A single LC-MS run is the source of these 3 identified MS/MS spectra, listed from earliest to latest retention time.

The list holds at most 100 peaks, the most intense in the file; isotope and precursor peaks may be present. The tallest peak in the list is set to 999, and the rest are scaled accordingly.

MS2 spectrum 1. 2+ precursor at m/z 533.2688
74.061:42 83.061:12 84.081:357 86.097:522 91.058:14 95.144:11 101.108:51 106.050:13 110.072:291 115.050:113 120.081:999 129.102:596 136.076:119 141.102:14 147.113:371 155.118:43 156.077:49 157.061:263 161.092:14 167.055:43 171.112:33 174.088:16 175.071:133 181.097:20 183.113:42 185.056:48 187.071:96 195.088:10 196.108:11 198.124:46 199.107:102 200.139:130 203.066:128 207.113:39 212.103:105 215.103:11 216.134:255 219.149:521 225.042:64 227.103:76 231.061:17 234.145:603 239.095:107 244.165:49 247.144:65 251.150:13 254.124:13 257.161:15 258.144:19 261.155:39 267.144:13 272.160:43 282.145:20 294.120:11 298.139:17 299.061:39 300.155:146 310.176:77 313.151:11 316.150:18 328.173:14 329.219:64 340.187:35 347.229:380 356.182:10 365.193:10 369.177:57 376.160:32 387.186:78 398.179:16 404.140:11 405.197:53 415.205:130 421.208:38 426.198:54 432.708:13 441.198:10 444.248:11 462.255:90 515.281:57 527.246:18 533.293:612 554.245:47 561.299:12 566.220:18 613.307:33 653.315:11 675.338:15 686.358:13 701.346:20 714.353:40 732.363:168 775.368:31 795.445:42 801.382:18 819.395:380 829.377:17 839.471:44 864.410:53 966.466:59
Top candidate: VFSGNRPTTS, probability 0.90
Ions assigned:
y1: 106.050
y4: 405.197
y5: 561.299
y6: 675.338
y7: 732.363
y8: 819.395
y9: 966.466
b2: 247.144
y4-H2O: 387.186
y7-H2O: 714.353
y8-H2O: 801.382
a2: 219.149
internal PTT-H2O: 282.145
internal PTT: 300.155
internal GNR: 328.173
internal SGNR: 415.205
imm T: 74.061
imm F: 120.081

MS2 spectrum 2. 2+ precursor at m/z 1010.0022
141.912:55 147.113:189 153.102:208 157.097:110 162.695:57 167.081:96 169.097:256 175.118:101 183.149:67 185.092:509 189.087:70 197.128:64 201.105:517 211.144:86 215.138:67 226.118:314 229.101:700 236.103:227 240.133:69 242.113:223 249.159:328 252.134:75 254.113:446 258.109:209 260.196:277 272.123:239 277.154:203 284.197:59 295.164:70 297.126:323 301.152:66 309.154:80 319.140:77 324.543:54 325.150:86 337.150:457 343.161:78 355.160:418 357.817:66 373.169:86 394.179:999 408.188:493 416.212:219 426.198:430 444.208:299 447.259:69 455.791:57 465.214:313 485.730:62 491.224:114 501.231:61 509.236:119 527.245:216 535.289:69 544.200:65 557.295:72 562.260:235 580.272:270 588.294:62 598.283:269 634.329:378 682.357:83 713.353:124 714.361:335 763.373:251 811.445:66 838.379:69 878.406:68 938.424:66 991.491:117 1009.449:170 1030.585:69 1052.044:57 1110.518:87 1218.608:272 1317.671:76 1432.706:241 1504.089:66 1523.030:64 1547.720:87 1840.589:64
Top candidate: TEIKDDVVQLDEPQFSR, probability 0.85
Ions assigned:
y1: 175.118
y5: 634.329
y6: 763.373
y7: 878.406
y8: 991.491
y10: 1218.608
y11: 1317.671
y12: 1432.706
y13: 1547.720

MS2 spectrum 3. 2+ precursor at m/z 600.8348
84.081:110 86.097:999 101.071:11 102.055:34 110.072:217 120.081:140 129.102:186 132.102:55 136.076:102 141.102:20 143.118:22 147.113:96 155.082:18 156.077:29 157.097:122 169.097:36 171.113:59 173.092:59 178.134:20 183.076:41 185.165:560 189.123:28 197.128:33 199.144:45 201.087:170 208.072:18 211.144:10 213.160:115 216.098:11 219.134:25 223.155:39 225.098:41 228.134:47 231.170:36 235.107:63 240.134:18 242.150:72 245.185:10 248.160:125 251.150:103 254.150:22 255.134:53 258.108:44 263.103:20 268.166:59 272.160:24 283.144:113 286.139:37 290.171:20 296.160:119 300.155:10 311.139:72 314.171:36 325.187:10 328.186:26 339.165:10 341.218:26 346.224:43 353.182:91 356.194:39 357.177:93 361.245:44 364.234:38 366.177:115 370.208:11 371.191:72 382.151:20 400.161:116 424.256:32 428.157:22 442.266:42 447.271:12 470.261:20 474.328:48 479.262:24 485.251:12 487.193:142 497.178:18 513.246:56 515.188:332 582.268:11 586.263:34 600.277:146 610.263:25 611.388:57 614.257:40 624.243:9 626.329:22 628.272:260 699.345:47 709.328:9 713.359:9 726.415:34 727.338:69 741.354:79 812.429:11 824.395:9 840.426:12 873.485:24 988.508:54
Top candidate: LVDFDHLITK, probability 0.98
Ions assigned:
y1: 147.113
y2: 248.160
y3: 361.245
y4: 474.328
y5: 611.388
y6: 726.415
y7: 873.485
y8: 988.508
b2: 213.160
b3: 328.186
b6: 727.338
b7: 840.426
y1-H2O: 129.102
b6-H2O: 709.328
a2: 185.165
a6: 699.345
a7: 812.429
internal HLI: 364.234
internal DHL: 366.177
internal FDH: 400.161
internal DHLI: 479.262
internal FDHL: 513.246
internal DFDH: 515.188
imm K-NH3: 84.081
imm L/I: 86.097
imm H: 110.072
imm F: 120.081

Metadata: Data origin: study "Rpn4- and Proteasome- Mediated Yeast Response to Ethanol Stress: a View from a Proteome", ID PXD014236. The sample originates from Saccharomyces cerevisiae. Baker's yeast strains (wild type, RPN4 deletion, and reduced-proteasome PRE1 promoter mutant) were exposed briefly to ethanol. The proteomes were compared to see how the ubiquitin-proteasome system and Rpn4 shape the ethanol stress response. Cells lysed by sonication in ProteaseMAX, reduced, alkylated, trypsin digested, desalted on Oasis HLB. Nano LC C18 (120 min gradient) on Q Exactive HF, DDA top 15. The sample: medium: YPD. Protein cleavage by trypsin. The mass spectrometer used for acquisition was Q Exactive HF.